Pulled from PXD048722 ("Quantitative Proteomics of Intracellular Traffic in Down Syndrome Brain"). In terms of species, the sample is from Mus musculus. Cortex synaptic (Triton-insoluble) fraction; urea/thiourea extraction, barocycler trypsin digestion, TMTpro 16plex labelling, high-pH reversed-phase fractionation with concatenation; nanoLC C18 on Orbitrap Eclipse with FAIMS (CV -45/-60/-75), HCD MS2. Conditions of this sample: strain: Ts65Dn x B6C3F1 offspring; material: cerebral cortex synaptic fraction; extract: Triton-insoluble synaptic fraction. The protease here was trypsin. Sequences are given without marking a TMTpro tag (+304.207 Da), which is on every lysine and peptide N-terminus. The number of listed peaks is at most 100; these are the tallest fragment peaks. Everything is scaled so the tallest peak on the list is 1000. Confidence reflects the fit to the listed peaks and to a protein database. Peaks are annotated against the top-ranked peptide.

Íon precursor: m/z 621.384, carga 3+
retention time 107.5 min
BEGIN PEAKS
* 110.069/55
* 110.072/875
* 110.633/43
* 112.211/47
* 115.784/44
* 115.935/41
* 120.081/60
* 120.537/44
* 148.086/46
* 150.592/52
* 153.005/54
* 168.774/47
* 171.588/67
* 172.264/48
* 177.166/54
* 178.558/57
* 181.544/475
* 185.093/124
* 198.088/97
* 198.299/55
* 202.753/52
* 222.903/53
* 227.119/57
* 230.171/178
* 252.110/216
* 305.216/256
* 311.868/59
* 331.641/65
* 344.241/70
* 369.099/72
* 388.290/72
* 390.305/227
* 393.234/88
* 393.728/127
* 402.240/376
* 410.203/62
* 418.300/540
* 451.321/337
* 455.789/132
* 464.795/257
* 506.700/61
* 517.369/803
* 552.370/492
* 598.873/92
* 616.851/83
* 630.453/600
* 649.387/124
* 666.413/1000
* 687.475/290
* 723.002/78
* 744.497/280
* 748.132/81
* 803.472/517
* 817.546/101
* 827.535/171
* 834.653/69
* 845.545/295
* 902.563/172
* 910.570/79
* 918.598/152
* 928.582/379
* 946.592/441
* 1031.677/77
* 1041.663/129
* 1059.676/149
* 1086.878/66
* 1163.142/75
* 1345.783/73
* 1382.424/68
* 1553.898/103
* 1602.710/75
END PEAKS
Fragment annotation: 451.321 y1 +K | 552.370 y2 +T | 666.413 y3 +N | 803.472 y4 +H | 402.240 y4²⁺ | 616.851 y9²⁺ | 1345.783 y10 +L | 418.300 b1 +I | 517.369 b2 +V | 630.453 b3 +L | 687.475 b4 +G | 744.497 b5 +G | 845.545 b6 +T | 946.592 b7 +T | 1059.676 b8 +I | 598.873 b9²⁺ +H | 649.387 y3-NH3 | 393.234 y4-H2O²⁺ | 393.728 y4-NH3²⁺ | 827.535 b6-H2O | 928.582 b7-H2O | 1041.663 b8-H2O | 390.305 a1 | 817.546 a6 | 918.598 a7 | 1031.677 a8 | 252.110 int. HN | 110.072 H immonium | 305.216 whole tag
What it could be: {"IVLGGTTIHNTK": "99%"}
Mods: only the fixed ones; Chemical formula: C71[13C]14H146N18[15N]4O23; Intensity explained: 72%; Bonds covered: 11 of 11; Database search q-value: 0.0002; Protein: Vacuolar protein sorting-associated protein 45 (Vps45, P97390); Residues: 530-541